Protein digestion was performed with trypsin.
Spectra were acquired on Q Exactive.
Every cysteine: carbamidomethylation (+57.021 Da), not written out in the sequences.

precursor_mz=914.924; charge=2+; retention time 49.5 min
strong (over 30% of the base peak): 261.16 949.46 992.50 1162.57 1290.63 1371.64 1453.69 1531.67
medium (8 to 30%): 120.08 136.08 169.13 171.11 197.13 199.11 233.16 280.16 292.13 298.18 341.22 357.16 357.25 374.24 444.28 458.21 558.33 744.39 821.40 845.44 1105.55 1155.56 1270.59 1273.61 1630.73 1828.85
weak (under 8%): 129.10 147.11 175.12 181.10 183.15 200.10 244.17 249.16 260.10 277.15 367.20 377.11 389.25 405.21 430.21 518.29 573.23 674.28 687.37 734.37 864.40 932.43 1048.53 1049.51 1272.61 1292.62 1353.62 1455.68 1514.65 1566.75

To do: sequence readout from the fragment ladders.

Since the precursor at m/z 914.924 has charge 2+, its neutral mass is 1827.833 Da.

The y ions, taken from the C-terminus, build up from water plus a proton (19.018):
y1 147.11: +128.09 = K
y3 357.25: +210.14 = maybe L/I + P; order not shown
y4 444.28: +87.03 = S
y5 558.33: +114.05 = N
y6 687.37: +129.04 = E
y7 744.39: +57.02 = G
y8 845.44: +101.05 = T
y9 992.50: +147.06 = F
y10 1155.56: +163.06 = Y
y11 1270.59: +115.03 = D
y12 1371.64: +101.05 = T
y13 1531.67: +160.03 = C(+57.02)
y14 1630.73: +99.06 = V
Mass difference, last y ion to MH+: 198.11 = maybe P + T; order not shown

The b ladder begins at 1.007 (a proton) and is read from the N-terminus:
b2 199.11: +198.10 = maybe P + T; order not shown
b3 298.18: +99.07 = V
b4 458.21: +160.03 = C(+57.02)
b6 674.28: +216.07 = maybe D + T, or E + S; order not shown

From these steps alone: {198.10}VCTDYFTGENS{210.14}K.

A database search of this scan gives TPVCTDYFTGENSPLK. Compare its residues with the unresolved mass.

The gap of 198.10 is TP, calculated 198.100.
The gap of 210.14 is PL, calculated 210.137.
Whole peptide: calculated 1827.835 Da, measured 1827.833.

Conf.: secure
What each peak is:
120.08 → immonium F
129.10 → y_1-18
136.08 → immonium Y
147.11 → y_1
169.13 → internal PV-28
171.11 → a_2
181.10 → b_2-18
197.13 → internal PV
199.11 → b_2
260.10 → internal VC
280.16 → b_3-18
298.18 → b_3
357.16 → internal PVC
357.25 → y_3
377.11 → internal CTD
430.21 → a_4
444.28 → y_4
458.21 → b_4
558.33 → y_5
573.23 → internal PVCTD
674.28 → b_6
687.37 → y_6
744.39 → y_7
845.44 → y_8
864.40 → y_15(2+)
992.50 → y_9
1155.56 → y_10
1270.59 → y_11
1353.62 → y_12-18
1371.64 → y_12
1514.65 → y_13-17
1531.67 → y_13
1630.73 → y_14
1828.85 → prec